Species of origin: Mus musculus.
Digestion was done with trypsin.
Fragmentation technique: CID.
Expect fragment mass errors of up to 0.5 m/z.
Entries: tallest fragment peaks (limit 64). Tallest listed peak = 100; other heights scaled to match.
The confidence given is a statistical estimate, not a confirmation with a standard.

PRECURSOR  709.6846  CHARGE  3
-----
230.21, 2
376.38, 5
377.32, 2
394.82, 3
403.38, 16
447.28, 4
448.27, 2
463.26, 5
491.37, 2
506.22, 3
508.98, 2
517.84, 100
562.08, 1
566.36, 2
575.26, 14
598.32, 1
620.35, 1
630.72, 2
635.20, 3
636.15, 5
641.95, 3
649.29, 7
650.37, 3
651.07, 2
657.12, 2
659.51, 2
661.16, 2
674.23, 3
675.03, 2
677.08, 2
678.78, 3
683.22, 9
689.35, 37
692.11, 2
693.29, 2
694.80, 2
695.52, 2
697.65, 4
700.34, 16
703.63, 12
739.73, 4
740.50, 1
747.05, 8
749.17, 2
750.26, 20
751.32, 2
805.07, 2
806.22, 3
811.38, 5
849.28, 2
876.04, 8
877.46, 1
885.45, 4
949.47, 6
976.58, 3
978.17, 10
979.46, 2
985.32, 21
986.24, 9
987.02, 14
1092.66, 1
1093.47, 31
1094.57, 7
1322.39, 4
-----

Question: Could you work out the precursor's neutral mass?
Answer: First m/z − 1.00728, then × 3: 2126.032 Da.

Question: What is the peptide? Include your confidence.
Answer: [TMT6plex]-FEEDVEDGGDRWSK[TMT6plex]
Confidence: high

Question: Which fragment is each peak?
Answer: 376.38 y1, 403.38 y4^2+, 463.26 y2, 506.22 b2, 517.84 y7^2+, 575.26 y8^2+, 635.20 b3, 649.29 y3, 650.37 y3 M+1, 689.35 y10^2+, 703.63 parent-H2O^3+, 739.73 b11^2+, 747.05 y11^2+, 750.26 b4, 751.32 b4 M+1, 811.38 y12^2+, 849.28 b5, 876.04 y13^2+, 978.17 b6, 1093.47 b7, 1094.57 b7 M+1, 1322.39 b10

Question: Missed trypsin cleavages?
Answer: 1 found, after R11.